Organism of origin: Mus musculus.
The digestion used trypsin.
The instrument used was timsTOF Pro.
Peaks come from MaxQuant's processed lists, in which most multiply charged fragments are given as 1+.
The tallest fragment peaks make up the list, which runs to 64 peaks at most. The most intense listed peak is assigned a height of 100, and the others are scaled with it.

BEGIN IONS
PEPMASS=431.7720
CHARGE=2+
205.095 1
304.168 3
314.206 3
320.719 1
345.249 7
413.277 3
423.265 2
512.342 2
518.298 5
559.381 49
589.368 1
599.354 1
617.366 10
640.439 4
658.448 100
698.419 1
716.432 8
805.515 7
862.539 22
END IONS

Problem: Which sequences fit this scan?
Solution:
  GFVK(+86.04)VVK, 90%

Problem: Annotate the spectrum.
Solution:
345.249	y3
559.381	y4
658.448	y5
805.515	y6
205.095	b2
304.168	b3
518.298	b4
617.366	b5
716.432	b6
599.354	b5-H2O
698.419	b6-H2O
589.368	a5
423.265	precursor-NH3^2
862.539	precursor
314.206	VK(+86.04) internal
413.277	VK(+86.04)V internal
512.342	VK(+86.04)VV internal

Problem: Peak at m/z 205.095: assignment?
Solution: That's b2 at m/z 205.095, in other words the first 2 residues (GF), charge 1+.

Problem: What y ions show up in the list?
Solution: y3, y4, y5 and y6.

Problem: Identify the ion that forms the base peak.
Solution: The identity of the m/z 658.448 peak is y5: the last 5 residues (VKVVK), charge 1+.

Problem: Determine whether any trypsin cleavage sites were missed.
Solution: No, none.